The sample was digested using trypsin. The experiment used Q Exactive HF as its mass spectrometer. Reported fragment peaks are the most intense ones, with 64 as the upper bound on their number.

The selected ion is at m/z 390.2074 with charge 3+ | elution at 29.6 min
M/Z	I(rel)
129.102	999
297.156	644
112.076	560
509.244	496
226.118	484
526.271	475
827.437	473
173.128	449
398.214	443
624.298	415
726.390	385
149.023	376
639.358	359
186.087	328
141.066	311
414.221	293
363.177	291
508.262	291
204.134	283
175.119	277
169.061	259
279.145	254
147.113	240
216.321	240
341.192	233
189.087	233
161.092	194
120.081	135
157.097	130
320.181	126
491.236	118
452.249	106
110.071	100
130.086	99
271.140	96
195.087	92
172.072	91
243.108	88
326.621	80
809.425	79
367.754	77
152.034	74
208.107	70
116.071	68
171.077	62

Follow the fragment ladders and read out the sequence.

The precursor, m/z 390.2074 with charge state 3+, has neutral mass 1167.600 Da.

y series read C-terminus first; origin at water plus a proton (19.018):
y1 147.113: +128.095 = K
y2 204.134: +57.021 = G
y3 341.192: +137.058 = H
y4 398.214: +57.022 = G
y5 526.271: +128.057 = Q
y6 639.358: +113.087 = L/I
y7 726.390: +87.032 = S
y8 827.437: +101.047 = T
The whole peptide (MH+) lies 341.17 above the last y ion, matching a gap of unknown composition

Take a proton (1.007) as the start and read the b series from the N-terminus:
b2 186.087: +185.080 = a mass that would fit A + N, or G + Q
b3 243.108: +57.021 = G

Given the precursor mass, the b ion at 243.108 and the y ion at 827.437 break bonds that are 99.07 apart: V

Combined: [185.080 Da]GVTSLQGHGK. These steps give only the mass of each gap. I and L are not distinguished.

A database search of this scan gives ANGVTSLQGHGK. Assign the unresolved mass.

- AN: calculated 185.080, observed 185.080
The whole peptide comes to 1167.600 Da, against 1167.600 measured.

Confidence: 99%
Peak identities: imm. H (110.07); y1-H2O (129.10); y1-NH3 (130.09); y1 (147.11); b2-NH3 (169.06); b2 (186.09); y2 (204.13); b3 (243.11); int(NGV) (271.14); y6 2+ (320.18); y3 (341.19); y4 (398.21); y8 2+ (414.22); y5-NH3 (509.24); y5 (526.27); y6 (639.36); y7 (726.39); y8-H2O (809.43); y8 (827.44)